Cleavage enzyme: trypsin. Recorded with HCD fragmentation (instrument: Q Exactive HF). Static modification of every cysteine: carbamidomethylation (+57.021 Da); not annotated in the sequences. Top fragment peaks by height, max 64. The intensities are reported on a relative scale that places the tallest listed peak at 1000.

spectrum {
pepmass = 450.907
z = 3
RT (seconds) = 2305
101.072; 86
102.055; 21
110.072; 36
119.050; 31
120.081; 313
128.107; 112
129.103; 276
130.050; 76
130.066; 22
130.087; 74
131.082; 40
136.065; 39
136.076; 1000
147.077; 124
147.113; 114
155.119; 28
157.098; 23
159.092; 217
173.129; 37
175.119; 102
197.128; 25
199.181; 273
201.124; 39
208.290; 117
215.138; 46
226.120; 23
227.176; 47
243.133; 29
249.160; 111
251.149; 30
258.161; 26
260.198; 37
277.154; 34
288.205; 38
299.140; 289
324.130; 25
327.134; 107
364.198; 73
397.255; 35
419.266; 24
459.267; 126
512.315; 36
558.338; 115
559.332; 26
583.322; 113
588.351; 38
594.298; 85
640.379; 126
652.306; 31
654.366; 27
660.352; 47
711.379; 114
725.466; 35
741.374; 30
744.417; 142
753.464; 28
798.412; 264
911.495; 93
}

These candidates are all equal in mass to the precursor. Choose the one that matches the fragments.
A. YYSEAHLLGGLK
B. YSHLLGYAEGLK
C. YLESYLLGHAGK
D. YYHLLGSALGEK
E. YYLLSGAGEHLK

Option E, YYLLSGAGEHLK.

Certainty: almost certain
Ions assigned: 102.06 = imm E; 110.07 = imm H; 129.10 = y1-H2O; 130.09 = y1-NH3; 136.08 = imm Y; 147.11 = y1; 173.13 = int LS-CO; 199.18 = int LL-CO; 201.12 = int LS; 227.18 = int LL; 249.16 = int YL-CO; 251.15 = int HL; 260.20 = y2; 277.15 = int YL; 299.14 = a2; 324.13 = int GEH; 327.13 = b2; 397.26 = y3; 583.32 = y5; 711.38 = y7; 798.41 = y8; 911.50 = y9